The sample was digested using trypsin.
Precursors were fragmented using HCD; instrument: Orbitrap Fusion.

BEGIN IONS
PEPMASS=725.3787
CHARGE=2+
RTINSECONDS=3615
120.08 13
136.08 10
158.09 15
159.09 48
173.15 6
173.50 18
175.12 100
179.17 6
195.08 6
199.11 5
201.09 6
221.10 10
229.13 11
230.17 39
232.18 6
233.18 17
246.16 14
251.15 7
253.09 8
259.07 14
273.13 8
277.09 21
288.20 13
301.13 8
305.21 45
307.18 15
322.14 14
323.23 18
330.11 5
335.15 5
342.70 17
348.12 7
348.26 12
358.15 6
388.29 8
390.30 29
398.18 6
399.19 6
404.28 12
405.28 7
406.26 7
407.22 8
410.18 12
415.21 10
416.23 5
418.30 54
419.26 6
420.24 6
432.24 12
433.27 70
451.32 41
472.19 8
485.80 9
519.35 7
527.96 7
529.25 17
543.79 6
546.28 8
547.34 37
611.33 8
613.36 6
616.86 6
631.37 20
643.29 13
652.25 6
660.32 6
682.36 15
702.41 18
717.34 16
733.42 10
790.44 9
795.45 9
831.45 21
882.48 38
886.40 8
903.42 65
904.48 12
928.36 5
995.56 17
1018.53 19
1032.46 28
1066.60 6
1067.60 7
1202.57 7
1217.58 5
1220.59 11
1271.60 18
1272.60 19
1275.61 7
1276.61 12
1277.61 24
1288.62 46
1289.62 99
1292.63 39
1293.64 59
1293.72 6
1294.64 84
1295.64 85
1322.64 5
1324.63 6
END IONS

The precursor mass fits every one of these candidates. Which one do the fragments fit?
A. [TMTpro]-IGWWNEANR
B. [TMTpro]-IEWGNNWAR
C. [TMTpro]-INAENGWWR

[TMTpro]-IEWGNNWAR, candidate B. Totals of matched b and y ions: 3 for A, 14 for B and 3 for C.

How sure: firm
Fragment assignments:
- y1, 175.12
- y2, 246.16
- y3, 432.24
- y4, 546.28
- y5, 660.32
- y6, 717.34
- y7, 903.42
- y8, 1032.46
- b1, 418.30
- b2, 547.34
- b3, 733.42
- b4, 790.44
- b5, 904.48
- b6, 1018.53
- y1-NH3, 158.09
- y2-NH3, 229.13
- y3-NH3, 415.21
- y4-NH3, 529.25
- y5-NH3, 643.29
- y7-NH3, 886.40
- a1, 390.30
- a2, 519.35
- WGN internal, 358.15
- WGNN internal, 472.19
- W immonium, 159.09
- intact tag, 305.21